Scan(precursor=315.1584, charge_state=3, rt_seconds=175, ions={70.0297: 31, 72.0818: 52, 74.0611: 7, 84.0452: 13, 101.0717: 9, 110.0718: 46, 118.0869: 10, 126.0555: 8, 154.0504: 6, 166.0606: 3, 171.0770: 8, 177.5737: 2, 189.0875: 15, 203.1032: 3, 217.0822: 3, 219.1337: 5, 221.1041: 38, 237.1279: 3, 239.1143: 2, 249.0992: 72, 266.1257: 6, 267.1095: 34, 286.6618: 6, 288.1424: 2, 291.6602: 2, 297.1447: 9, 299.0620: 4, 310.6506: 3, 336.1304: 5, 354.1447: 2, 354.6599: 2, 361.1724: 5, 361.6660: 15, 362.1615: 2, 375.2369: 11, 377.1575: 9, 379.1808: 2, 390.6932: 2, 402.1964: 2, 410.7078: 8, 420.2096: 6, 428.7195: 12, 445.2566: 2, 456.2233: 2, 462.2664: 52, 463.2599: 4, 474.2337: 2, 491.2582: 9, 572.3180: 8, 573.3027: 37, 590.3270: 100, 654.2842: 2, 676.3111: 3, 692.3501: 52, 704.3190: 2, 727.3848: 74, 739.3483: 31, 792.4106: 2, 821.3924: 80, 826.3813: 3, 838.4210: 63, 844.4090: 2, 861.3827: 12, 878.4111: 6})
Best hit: SEHQSRTV
How sure: 0.99
Mods: none; Elemental formula: C37H62N14O15; Monoisotopic mass: 942.4519 Da; Mass error: +1.5 ppm; Intensity explained: 64%; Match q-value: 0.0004; From protein: Protein unc-45 homolog A (UNC45A, Q9H3U1); Organism: Homo sapiens; Observed mass: 942.453 Da
Labelled peaks: 72.0818 = V immonium, 74.0611 = T immonium, 84.0452 = E-18 immonium, 101.0717 = Q immonium, 110.0718 = H immonium, 118.0869 = y_1, 177.5737 = b_3^2, 189.0875 = a_2, 217.0822 = b_2, 219.1337 = y_2, 239.1143 = int EH-28, 249.0992 = int EH-18, 266.1257 = int HQ, 267.1095 = int EH, 286.6618 = y_5-18^2, 336.1304 = b_3-18, 354.1447 = b_3, 354.6599 = b_6-17^2, 375.2369 = y_3, 420.2096 = y_7-17^2, 428.7195 = y_7^2, 462.2664 = y_4, 572.3180 = y_5-18, 573.3027 = y_5-17, 590.3270 = y_5, 727.3848 = y_6, 826.3813 = b_7, 838.4210 = y_7-18

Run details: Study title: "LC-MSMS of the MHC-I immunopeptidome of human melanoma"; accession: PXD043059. The sample was prepared from Homo sapiens. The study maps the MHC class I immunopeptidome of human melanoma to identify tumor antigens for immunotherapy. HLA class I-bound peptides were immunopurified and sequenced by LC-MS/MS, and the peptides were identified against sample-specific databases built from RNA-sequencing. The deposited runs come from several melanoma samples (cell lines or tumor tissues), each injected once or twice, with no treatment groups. Sample conditions: extract: MHC class I immunoprecipitated peptides. The peptides were analyzed without enzymatic digestion. Spectra were acquired on orbitrap.